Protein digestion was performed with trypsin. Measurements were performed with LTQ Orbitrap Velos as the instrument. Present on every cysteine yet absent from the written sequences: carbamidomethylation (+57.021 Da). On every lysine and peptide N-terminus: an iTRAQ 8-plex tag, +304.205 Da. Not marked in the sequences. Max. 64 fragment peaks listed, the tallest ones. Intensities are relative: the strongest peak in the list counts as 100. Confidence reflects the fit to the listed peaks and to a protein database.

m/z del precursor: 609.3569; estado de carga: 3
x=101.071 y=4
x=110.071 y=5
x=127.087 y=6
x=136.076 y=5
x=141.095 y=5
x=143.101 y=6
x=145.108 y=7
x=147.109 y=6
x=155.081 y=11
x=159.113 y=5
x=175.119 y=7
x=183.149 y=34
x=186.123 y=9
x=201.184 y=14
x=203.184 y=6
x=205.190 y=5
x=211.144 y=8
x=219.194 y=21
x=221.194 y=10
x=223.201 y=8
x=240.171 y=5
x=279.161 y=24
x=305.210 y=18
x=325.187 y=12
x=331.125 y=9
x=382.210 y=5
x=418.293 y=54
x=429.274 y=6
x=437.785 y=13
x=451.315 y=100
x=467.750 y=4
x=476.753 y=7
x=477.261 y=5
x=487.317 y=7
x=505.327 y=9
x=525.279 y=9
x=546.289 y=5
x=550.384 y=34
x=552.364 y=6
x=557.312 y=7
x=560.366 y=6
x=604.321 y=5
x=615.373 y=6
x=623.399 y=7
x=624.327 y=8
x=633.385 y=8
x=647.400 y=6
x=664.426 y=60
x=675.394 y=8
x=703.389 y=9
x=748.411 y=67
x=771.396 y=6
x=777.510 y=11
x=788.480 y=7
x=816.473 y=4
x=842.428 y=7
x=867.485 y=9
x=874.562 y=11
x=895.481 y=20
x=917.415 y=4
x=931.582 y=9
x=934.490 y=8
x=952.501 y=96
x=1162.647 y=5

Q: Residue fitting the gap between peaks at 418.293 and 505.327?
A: Observed 87.034, residue mass 87.032, matched to serine (S).

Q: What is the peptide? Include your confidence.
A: {"ISQDFGPINVK": "confident"}

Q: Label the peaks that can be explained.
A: immonium Q = 101.07, int GP-CO = 127.09, int GP = 155.08, int PI-CO = 183.15, int PI = 211.14, intact tag = 305.21, int PIN = 325.19, int SQD = 331.13, int GPIN = 382.21, b1 = 418.29, y5-NH3²⁺ = 429.27, y5²⁺ = 437.79, y1 = 451.32, b2-H2O = 487.32, b2 = 505.33, y2 = 550.38, b3-H2O = 615.37, b3 = 633.39, y3-NH3 = 647.40, y3 = 664.43, b4 = 748.41, y4 = 777.51, a5 = 867.49, y5 = 874.56, b5 = 895.48, y6 = 931.58, b6-H2O = 934.49, b6 = 952.50

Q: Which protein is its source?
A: Arf-GAP domain-containing protein (PHATRDRAFT_49833, B7GC03), residues 447 to 457.

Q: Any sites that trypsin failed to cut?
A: There are none.

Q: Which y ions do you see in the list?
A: y1, y2, y3, y4, y5 and y6.